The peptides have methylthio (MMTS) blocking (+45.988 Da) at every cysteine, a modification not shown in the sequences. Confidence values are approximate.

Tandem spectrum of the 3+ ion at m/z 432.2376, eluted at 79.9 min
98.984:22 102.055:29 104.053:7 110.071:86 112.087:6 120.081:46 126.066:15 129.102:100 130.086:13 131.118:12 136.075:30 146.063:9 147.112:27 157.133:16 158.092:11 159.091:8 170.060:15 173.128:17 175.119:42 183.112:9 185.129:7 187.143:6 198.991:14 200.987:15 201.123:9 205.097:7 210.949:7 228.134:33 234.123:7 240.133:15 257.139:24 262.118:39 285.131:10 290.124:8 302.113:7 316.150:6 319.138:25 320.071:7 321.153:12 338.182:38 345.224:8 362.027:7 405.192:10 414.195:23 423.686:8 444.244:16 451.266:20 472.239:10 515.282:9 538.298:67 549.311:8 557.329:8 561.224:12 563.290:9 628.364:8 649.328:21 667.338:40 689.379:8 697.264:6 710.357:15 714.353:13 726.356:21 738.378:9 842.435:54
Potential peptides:
#1 IKSDLAESLYR 0.98
PTMs: none
Chemical formula: C57H95N15O19
Mass error: -1.5 ppm
Backbone bonds with an ion: 7 of 10
Protein: GLC7-interacting protein 3 (GIP3, Q03016)
Measured neutral mass: 1293.691 Da
Order not shown by the fragments: I1-D4
Ion assignments: 538.298 [y4] | 175.119 [y1] | 667.338 [y5] | 338.182 [y2] | 136.075 [Imm-Y] | 102.055 [Imm-E] | 649.328 [y5-H2O] | 451.266 [y3] | 444.244 [b4] | 321.153 [y2-NH3] | 158.092 [y1-NH3] | 738.378 [y6] | 628.364 [b6] | 557.329 [b5] | 316.150 [int(SDL)] | 112.087 [Imm-R-NH3]

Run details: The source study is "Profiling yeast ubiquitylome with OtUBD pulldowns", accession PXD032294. The sample was sourced from Saccharomyces cerevisiae. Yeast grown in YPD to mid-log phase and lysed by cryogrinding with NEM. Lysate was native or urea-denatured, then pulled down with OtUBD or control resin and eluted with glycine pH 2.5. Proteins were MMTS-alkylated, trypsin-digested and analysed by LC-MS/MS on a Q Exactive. Recorded for this sample: material: whole cell lysate, affinity pulldown eluate; medium: YPD; time: mid-exponential phase. Proteins were proteolysed with trypsin. Instrument used: Q Exactive.